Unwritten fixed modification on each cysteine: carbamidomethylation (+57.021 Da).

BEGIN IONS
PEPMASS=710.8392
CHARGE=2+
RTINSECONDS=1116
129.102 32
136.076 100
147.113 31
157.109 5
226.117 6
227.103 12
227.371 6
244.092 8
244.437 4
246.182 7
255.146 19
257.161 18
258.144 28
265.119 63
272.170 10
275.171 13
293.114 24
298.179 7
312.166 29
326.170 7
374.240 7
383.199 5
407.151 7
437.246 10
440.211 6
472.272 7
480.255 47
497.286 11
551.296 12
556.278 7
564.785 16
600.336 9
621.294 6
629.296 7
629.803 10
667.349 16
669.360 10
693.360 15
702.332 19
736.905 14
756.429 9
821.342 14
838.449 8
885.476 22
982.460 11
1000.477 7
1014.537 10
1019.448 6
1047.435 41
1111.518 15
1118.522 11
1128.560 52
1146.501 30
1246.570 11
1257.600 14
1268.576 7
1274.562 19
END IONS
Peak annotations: y(1) at 147.113, y(2) at 275.171, y(3) at 374.240, y(5) at 600.336, y(6) at 756.429, y(7) at 885.476, y(9) at 1128.560, y(9)^2+ at 564.785, y(10) at 1257.600, y(10)^2+ at 629.296, b(2) at 293.114, b(3) at 407.151, b(6) at 821.342, b(8) at 1047.435, b(9) at 1146.501, b(10) at 1274.562, y(1)-H2O at 129.102, y(2)-H2O at 257.161, y(2)-NH3 at 258.144, y(9)-NH3^2+ at 556.278, a(2) at 265.119, a(10) at 1246.570, precursor-NH3^2+ at 702.332, internal-PE at 227.103, internal-EN at 244.092, internal-PEV at 326.170, immonium Y at 136.076, y(10)^2+ 13C at 629.803
Best match: YENEERPEVQK, probability 0.99
PTMs: none; Formula: C60H93N17O23; Theoretical neutral mass: 1419.6630 Da; Protein match: Palmitoyltransferase ZDHHC15 (ZDHHC15, Q96MV8); Taxon: Homo sapiens; Measured neutral mass: 1419.664 Da; Order not fixed by the main ion series: P7-E8

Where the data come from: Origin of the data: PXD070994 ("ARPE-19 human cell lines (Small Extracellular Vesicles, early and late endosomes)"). The sample was sourced from Homo sapiens. Recorded for this sample: strain: ARPE-19; material: late endosomes; genotype: wild type. Digestion protease: trypsin. Run on Q Exactive HF.